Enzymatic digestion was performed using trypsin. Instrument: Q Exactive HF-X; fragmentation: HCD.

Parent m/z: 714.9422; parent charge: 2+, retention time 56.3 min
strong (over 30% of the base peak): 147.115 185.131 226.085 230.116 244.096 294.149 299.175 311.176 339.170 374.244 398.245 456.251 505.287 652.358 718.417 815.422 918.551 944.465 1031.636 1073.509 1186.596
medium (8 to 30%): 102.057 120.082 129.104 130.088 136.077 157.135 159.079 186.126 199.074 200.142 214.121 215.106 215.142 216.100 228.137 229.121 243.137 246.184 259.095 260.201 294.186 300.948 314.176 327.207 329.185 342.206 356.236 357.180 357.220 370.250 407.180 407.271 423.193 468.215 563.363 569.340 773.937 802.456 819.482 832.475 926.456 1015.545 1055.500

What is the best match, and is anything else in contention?
ALNVLVQQGVIFK 99%

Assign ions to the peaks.
147.115,y1 +K
294.186,y2 +F
407.271,y3 +I
563.363,y5 +GV
819.482,y7 +QQ
918.551,y8 +V
1031.636,y9 +L
185.131,b2 +AL
299.175,b3 +N
398.245,b4 +V
129.104,y1-H2O
130.088,y1-NH3
802.456,y7-NH3
157.135,a2
370.250,a4
327.207,int(LNV)
120.082,imm F

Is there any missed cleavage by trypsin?
No site was missed.

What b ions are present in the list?
b2, b3 and b4.

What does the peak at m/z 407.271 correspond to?
For m/z 407.271, the assignment is y3: the last 3 residues (IFK), charge 1+.